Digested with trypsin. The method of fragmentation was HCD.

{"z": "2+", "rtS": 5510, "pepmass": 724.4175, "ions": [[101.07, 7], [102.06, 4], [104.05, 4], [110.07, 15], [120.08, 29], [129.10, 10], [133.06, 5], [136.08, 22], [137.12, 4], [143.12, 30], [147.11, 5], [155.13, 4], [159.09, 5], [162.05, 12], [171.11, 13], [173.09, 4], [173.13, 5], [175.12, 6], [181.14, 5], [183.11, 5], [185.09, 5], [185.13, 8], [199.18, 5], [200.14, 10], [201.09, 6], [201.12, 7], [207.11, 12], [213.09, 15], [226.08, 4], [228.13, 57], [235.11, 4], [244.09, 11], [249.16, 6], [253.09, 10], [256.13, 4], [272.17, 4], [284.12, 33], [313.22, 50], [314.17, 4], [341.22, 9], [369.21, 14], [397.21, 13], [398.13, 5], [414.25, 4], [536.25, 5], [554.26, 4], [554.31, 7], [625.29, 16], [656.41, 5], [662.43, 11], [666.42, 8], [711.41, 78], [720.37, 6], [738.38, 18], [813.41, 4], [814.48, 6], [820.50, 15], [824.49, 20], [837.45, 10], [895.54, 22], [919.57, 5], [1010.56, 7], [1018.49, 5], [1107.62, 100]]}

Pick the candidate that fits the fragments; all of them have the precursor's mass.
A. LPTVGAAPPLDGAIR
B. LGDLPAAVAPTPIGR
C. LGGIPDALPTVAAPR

Answer: C, LGGIPDALPTVAAPR.

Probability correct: 99%
Ions assigned: y1 (175.12) | y2 (272.17) | y4 (414.25) | y7 (711.41) | y8 (824.49) | y9 (895.54) | y10 (1010.56) | y11 (1107.62) | y11²⁺ (554.31) | b2 (171.11) | b3 (228.13) | b4 (341.22) | a2 (143.12) | a3 (200.14) | a4 (313.22) | int TV-CO (173.13) | int TV-H2O (183.11) | int PD-CO (185.09) | int AL (185.13) | int TV (201.12) | int PD (213.09) | int PDA (284.12) | int PTVA (369.21) | int IPDA (397.21)